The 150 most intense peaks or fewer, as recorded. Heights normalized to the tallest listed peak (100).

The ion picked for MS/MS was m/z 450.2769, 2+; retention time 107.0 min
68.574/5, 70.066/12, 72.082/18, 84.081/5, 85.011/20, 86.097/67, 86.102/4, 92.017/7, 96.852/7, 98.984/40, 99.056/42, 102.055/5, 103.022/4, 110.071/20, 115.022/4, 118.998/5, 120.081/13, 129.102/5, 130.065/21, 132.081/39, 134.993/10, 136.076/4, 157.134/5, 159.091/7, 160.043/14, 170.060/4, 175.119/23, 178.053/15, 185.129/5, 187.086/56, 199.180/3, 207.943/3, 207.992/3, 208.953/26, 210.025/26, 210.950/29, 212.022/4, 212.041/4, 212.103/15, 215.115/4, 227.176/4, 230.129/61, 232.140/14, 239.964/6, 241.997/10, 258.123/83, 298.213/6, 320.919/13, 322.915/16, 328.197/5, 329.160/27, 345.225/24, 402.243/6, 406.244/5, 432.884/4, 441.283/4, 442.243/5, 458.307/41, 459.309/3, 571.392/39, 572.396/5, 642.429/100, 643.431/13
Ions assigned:
mz,ion
86.097,imm L/I
157.134,int(AI-CO)
159.091,imm W
175.119,y1
185.129,int(AI)
199.180,int(IL-CO)
215.115,y2-NH3
227.176,int(IL)
230.129,a2
232.140,y2
258.123,b2
298.213,int(AIL)
328.197,y3-NH3
329.160,b3
345.225,y3
406.244,y7-NH3++
441.283,y4-NH3
442.243,b4
458.307,y4
459.309,y4 13C
571.392,y5
572.396,y5 13C
642.429,y6
643.431,y6 13C
Top hit: AWAILIGR
Confidence: 99%
Elemental formula: C43H70N12O9 | Monoisotopic mass: 898.5389 Da | Explained intensity: 50% | Bond coverage: 6 of 7 | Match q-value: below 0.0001 | Species: Pseudomonas aeruginosa | Neutral mass: 898.539 Da | Order not shown by the fragments: A1-W2

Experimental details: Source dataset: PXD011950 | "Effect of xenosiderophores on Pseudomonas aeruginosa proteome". organism=Pseudomonas aeruginosa PAO1. Digest: trypsin. Instrument: Q Exactive.